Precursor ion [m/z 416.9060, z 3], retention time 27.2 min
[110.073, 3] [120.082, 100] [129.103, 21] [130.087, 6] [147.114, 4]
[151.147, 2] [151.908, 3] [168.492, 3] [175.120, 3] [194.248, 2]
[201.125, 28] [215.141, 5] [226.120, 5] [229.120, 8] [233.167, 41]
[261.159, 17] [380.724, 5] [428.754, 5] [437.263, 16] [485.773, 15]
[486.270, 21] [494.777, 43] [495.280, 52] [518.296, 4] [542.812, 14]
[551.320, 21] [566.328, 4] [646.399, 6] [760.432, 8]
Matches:
1. FIDLNKKENK (99%)
Mods: none
Error: +7.0 ppm
Explained intensity: 93%
Observed mass: 1247.696 Da
Residues the ladder does not order: K7-E8
Interpreted peaks: Imm-F 120.082; y1-H2O 129.103; y1-NH3 130.087; y1 147.114; ID-CO internal 201.125; ID internal 229.120; a2 233.167; b2 261.159; y6²⁺ 380.724; y7-NH3²⁺ 428.754; y7²⁺ 437.263; b8-H2O²⁺ 485.773; b8-NH3²⁺ 486.270; b8²⁺ 494.777; b8²⁺ isotope 495.280; y4 518.296; y9-NH3²⁺ 542.812; y9²⁺ 551.320; y5 646.399; y6 760.432

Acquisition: Sample: Homo sapiens. The experiment used HCD for fragmentation.